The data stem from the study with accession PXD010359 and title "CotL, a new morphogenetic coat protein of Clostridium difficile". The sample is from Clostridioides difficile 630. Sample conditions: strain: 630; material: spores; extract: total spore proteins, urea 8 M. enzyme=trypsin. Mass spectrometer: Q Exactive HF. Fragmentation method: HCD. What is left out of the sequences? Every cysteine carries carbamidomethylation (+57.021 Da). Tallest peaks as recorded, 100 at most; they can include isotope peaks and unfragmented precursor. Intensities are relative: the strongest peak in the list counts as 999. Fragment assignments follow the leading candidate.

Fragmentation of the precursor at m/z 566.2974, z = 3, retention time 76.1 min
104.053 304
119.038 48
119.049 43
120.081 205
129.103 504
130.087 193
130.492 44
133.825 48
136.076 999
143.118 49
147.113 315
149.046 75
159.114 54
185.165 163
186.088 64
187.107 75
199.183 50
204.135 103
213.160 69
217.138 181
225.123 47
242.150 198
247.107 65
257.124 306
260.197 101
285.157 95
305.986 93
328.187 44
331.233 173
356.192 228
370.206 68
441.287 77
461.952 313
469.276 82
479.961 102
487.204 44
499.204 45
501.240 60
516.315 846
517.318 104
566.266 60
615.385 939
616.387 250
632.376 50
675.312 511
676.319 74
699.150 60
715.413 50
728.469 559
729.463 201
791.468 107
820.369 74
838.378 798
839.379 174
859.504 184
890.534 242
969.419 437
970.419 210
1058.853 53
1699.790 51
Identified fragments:
147.113: y(1)
260.197: y(2)
331.233: y(3)
516.315: y(5)
615.385: y(6)
728.469: y(7)
859.504: y(8)
675.312: b(6)
838.378: b(7)
969.419: b(8)
129.103: y(1)-H2O
130.087: y(1)-NH3
487.204: b(4)-H2O
820.369: b(7)-H2O
185.165: internal-LV-CO
186.088: internal-GQ
213.160: internal-LV
257.124: internal-GQA
285.157: internal-VGQ
356.192: internal-VGQA
370.206: internal-GQAI
104.053: imm. M
136.076: imm. Y
517.318: y(5) isotope
616.387: y(6) isotope
676.319: b(6) isotope
839.379: b(7) isotope
970.419: b(8) isotope
Leading candidate: KTCDGLYMLVGQAIK
Assignment confidence: near certain
Mods: only the fixed ones | Intensity explained: 75% | Bond coverage: 8 of 14 | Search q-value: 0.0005 | Species: Clostridioides difficile | Precursor neutral mass: 1695.870 Da | Stretches of unproven order: K1-L6, G11-Q12